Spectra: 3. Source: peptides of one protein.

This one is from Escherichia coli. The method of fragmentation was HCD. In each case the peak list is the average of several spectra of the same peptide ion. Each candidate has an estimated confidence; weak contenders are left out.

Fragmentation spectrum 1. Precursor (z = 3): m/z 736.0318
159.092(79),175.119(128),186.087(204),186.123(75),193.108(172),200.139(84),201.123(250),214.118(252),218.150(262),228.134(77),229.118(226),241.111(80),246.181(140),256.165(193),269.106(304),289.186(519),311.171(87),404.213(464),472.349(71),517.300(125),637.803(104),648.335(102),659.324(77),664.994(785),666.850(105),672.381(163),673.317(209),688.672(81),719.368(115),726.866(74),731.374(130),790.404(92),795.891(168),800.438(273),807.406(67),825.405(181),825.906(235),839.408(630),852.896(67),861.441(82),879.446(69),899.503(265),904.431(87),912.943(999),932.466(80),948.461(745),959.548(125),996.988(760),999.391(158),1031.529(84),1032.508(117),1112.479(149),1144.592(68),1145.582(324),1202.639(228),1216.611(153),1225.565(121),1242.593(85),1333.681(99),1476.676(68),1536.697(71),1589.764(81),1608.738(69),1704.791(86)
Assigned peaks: 186.123 = a3, 200.139 = y2-H2O, 201.123 = y2-NH3, 214.118 = b3, 218.150 = y2, 229.118 = internal IN(+0.98), 289.186 = y3, 311.171 = b4, 404.213 = y4, 517.300 = y5, 648.335 = y6, 664.994 = y19³⁺, 666.850 = y13²⁺, 673.317 = b13²⁺, 688.672 = y20³⁺, 719.368 = y7, 731.374 = y14²⁺, 790.404 = y8, 795.891 = y15²⁺, 839.408 = y16²⁺, 861.441 = y9, 904.431 = y17-NH3²⁺, 912.943 = y17²⁺, 948.461 = y18²⁺, 996.988 = y19²⁺, 1032.508 = y20²⁺
Peptide candidates:
#1 AAAPAFSEESIRDAAAMIN(+0.98)AAK [0.99]

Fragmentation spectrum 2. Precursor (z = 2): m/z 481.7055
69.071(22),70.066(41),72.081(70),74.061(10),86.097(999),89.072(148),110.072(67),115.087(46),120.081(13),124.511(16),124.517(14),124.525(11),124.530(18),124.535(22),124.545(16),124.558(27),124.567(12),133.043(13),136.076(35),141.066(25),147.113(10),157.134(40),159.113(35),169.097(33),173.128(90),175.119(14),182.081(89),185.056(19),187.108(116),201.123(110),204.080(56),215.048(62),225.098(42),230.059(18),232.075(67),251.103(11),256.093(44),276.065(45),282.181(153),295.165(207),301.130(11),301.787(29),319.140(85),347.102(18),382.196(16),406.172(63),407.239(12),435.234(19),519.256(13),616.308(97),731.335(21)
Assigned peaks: 70.066 = immonium P, 86.097 = immonium L/I, 110.072 = immonium H, 133.043 = immonium C(cam), 136.076 = immonium Y, 173.128 = internal LS-CO, 182.081 = y1, 201.123 = internal LS, 204.080 = a2, 225.098 = internal SH, 232.075 = b2, 276.065 = internal C(+57.02)D, 301.130 = y2-H2O, 319.140 = y2, 347.102 = b3, 406.172 = y3, 435.234 = internal PLSH, 519.256 = y4, 616.308 = y5, 731.335 = y6
Peptide candidates:
#1 AC(+57.02)DPLSHY [0.99]

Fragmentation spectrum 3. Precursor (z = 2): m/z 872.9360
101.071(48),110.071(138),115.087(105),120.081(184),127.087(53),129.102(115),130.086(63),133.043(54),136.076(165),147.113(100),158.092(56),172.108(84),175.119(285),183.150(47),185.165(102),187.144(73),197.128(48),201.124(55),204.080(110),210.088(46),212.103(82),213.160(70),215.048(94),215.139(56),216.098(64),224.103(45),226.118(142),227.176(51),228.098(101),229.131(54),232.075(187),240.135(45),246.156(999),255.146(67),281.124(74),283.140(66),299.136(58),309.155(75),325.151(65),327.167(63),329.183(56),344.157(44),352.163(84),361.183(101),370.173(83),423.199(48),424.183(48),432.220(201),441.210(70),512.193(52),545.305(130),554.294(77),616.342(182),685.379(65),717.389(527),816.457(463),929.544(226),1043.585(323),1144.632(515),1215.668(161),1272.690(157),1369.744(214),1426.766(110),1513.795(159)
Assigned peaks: 133.043 = immonium C(cam), 158.092 = y1-NH3, 175.119 = y1, 185.165 = internal LV-CO, 201.124 = internal VT, 204.080 = a2, 212.103 = internal GPG, 213.160 = internal LV, 216.098 = internal TN, 226.118 = internal PGA, 229.131 = y2-NH3, 232.075 = b2, 246.156 = y2, 283.140 = internal GPGA, 299.136 = internal SGPG, 327.167 = internal PGAT, 329.183 = internal TNL, 344.157 = y3-NH3, 361.183 = y3, 432.220 = y4, 441.210 = internal PGATN, 512.193 = b6-H2O, 545.305 = y5, 554.294 = internal PGATNL, 616.342 = y6, 685.379 = y14²⁺, 717.389 = y7, 816.457 = y8, 929.544 = y9, 1043.585 = y10, 1144.632 = y11, 1215.668 = y12, 1272.690 = y13, 1369.744 = y14, 1426.766 = y15, 1513.795 = y16
Peptide candidates:
#1 AC(+57.02)SGPGATNLVTAIADAR [0.99]

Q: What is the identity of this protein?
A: Acetolactate synthase isozyme 1 large subunit (ilvB, P08142).

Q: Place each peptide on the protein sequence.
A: ACSGPGATNLVTAIADAR (82-99), AAAPAFSEESIRDAAAMINAAK (191-212), ACDPLSHY (364-371).

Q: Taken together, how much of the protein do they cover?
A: 48 of the 562 residues, or 9%.